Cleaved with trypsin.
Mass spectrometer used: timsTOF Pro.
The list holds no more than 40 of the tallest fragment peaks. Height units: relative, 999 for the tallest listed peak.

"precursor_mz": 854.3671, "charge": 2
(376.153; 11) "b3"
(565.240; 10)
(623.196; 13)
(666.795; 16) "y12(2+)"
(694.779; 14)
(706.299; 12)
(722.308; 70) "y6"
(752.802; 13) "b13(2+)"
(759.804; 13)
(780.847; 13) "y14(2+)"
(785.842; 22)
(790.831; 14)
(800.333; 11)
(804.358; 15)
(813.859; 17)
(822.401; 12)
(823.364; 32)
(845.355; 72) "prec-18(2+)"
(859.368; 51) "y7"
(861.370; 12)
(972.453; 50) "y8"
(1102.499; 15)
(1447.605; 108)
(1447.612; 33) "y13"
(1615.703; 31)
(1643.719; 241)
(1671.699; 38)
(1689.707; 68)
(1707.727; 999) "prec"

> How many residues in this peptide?
It contains 15 residues.

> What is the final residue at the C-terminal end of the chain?
Lysine, written K.

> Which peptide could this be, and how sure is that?
M[Oxidation]IDGSSEIHC[Carbamidomethyl]QETGK
Assignment confidence: 99%